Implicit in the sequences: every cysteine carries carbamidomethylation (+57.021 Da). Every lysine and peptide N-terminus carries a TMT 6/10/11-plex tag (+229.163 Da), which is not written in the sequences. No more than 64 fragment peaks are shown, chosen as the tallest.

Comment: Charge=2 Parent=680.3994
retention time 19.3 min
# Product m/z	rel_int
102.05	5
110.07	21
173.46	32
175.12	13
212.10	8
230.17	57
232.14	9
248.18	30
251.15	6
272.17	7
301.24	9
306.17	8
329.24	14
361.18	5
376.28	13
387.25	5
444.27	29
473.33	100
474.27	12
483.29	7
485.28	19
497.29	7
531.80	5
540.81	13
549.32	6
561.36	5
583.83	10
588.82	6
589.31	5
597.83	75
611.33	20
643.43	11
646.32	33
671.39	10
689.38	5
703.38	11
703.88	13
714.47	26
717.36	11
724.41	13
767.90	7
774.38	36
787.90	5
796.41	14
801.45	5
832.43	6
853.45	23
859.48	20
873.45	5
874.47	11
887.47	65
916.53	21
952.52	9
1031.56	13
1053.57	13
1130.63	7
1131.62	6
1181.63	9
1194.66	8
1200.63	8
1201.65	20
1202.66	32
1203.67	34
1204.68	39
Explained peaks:
376.28  y1 +K
473.33  y2 +P
643.43  y4 +GI
714.47  y5 +A
916.53  y7 +SD
1031.56  y8 +D
329.24  b1 +V
444.27  b2 +D
646.32  b4 +SD
717.36  b5 +A
774.38  b6 +G
887.47  b7 +I
301.24  a1
859.48  a7
671.39  precursor-18^2
230.17  tag ion
Putative peptide: VDSDAGIPK
Match confidence: secure
Elemental formula: C54[13C]8H104N12[15N]2O19
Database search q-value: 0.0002
Protein: Testis-expressed basic protein 1 (TSBP1, Q5SRN2)
Stretches of unproven order: S3-D4

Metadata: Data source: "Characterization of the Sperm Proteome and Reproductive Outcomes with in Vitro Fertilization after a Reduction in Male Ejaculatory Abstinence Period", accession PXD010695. Taxonomy: Homo sapiens. Digestion was done with trypsin. Spectra from Orbitrap Fusion, fragmentation method HCD.